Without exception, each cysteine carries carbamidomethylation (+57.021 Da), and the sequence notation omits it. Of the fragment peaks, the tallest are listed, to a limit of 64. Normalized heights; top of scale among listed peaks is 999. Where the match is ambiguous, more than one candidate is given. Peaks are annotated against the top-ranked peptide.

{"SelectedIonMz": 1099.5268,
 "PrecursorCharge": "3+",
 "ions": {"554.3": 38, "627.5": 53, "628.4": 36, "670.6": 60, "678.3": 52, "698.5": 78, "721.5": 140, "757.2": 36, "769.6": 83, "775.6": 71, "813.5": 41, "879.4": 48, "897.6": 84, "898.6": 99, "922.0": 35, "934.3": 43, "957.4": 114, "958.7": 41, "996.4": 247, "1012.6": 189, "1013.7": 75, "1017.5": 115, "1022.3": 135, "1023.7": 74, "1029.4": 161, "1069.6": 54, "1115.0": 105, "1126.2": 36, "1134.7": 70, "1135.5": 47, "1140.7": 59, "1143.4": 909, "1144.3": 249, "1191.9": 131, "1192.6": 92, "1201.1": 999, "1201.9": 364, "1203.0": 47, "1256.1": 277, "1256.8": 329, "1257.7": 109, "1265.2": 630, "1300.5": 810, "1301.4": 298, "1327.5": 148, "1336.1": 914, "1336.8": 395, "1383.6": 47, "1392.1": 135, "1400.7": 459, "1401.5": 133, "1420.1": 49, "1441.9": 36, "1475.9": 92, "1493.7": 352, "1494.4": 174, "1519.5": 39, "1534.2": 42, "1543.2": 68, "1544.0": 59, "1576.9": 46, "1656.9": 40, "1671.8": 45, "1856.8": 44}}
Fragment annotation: 813.5 -> y15++, 957.4 -> y18++ +GTE, 1115.0 -> y21++ +ADE, 1143.4 -> y22++ +G, 1300.5 -> y25++ +AQN[Deamidated], 1336.1 -> y26++ +A, 627.5 -> b5, 698.5 -> b6 +A, 769.6 -> b7 +A, 897.6 -> b8 +Q, 1069.6 -> b10 +N[Deamidated]G, 1140.7 -> b11 +A, 1671.8 -> b16, 1029.4 -> b20++, 879.4 -> b8-H2O, 721.5 -> y13++ or b14++, 1012.6 -> b9 or y19-H2O++, 1191.9 -> y23-H2O++ or y23-NH3++, 1256.1 -> y24-NH3++ or y24-H2O++
Ranked matches: {"LVVWEAAQN[Deamidated]GADEGTELASNTHNIAQDLSNK": 0.35, "LVVWEAAQNGADEGTELASNTHN[Deamidated]IAQDLSNK": 0.30, "LVVWEAAQNGADEGTELASNTHNIAQ[Deamidated]DLSNK": 0.10, "LVVWEAAQNGADEGTELASN[Deamidated]THNIAQDLSNK": 0.05}
The peaks do not settle the modification site.
Observed mass: 3295.559 Da

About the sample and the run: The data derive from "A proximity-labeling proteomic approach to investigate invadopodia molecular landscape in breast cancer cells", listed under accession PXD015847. Sampled organism(s): Homo sapiens. Conditions of this sample: strain: MDA-MB-231; material: cells; extract: avidin pulldown of biotinylated proteins. Digestion of the proteins employed trypsin. Data acquired on LTQ Orbitrap Velos. Fragments were measured at unit resolution, so match them within 0.5 m/z.